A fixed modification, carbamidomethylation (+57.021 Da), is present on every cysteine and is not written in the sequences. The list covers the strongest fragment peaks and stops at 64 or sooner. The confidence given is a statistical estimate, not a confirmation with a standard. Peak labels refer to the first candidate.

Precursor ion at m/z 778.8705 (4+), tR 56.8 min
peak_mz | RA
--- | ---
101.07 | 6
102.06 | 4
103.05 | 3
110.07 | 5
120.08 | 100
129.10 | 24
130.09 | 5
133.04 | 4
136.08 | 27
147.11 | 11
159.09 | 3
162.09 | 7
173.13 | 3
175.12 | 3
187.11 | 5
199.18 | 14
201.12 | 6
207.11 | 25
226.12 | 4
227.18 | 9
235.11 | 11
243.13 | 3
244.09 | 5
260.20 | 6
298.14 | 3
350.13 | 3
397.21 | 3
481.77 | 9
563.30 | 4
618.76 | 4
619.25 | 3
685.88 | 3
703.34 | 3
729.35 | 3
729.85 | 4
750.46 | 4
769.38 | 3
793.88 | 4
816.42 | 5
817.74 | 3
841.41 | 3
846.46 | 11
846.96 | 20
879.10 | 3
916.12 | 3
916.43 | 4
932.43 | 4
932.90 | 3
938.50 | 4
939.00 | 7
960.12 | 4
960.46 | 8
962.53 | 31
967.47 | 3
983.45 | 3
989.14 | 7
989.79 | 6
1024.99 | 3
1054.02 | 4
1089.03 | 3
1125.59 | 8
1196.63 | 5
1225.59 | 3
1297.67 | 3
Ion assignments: Imm-Q 101.07; Imm-E 102.06; Imm-F 120.08; y1-H2O 129.10; y1-NH3 130.09; Imm-C(cam) 133.04; Imm-Y 136.08; y1 147.11; internal SV 187.11; a2 207.11; b2 235.11; internal IE 243.13; internal DQ 244.09; y2 260.20; b3 350.13; y8 2+ 481.77; y9 2+ 563.30; internal PDKNFT 703.34; y12 2+ 729.35; y12 2+ isotope 729.85; y6 750.46; y13 2+ 793.88; y14-H2O 2+ 841.41; y23 3+ 879.10; y25 3+ 960.12; y25 3+ isotope 960.46; y8 962.53; y16 2+ 967.47; y26 3+ 989.14; y17 2+ 1024.99; y18 2+ 1089.03; y9 1125.59; y10 1196.63; y21 2+ 1225.59; y11 1297.67
First choice: FSDQNASSVKDAYIECTAYPDKNFTLK - 99%
Modifications: only the fixed ones; Molecular formula: C137H206N34O47S; Mass error: +1.1 ppm; Explained intensity: 70%; Source protein: Dynein axonemal intermediate chain 3 (DNAI3, Q8IWG1); Residues: 198-224; Organism: Homo sapiens; Measured neutral mass: 3111.453 Da; Stretches of unproven order: N5-A6, S7-V9, A12-I14, P20-D21, K22-T25

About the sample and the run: The sample was prepared from Homo sapiens. Conditions of this sample: material: ejaculated spermatozoa. Proteolytic enzyme: trypsin. Fragmentation by HCD.